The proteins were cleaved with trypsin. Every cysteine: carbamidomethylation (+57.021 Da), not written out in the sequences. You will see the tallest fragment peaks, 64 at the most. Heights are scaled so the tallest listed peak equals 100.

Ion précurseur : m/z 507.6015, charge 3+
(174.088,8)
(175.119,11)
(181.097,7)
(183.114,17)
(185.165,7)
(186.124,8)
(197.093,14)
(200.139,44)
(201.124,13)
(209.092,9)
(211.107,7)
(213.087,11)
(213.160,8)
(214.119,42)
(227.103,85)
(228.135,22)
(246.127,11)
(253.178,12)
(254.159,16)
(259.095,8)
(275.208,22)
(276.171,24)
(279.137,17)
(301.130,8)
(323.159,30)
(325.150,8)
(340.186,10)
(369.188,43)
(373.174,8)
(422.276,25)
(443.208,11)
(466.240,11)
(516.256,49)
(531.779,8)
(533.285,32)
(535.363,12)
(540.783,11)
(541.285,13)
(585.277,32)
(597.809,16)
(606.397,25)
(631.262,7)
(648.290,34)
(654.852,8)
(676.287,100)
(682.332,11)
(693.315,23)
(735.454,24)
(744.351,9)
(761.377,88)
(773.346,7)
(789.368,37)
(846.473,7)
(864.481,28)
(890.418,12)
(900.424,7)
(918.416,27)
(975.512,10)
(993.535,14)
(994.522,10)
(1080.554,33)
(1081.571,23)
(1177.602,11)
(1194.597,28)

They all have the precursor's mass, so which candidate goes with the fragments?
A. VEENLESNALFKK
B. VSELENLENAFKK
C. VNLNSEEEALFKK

Candidate C: VNLNSEEEALFKK. Matching the b and y ions to the spectrum gives 5 for A, 2 for B and 12 for C.

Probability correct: 99%
Marked peaks: y(2) at 275.21, y(3) at 422.28, y(4) at 535.36, y(5) at 606.40, y(6) at 735.45, y(7) at 864.48, y(8) at 993.54, y(9) at 1080.55, y(9)++ at 540.78, y(10) at 1194.60, y(10)++ at 597.81, b(2) at 214.12, y(7)-H2O at 846.47, y(8)-H2O at 975.51, y(9)-H2O++ at 531.78, b(2)-NH3 at 197.09, a(2) at 186.12, y(9)++ isotope at 541.29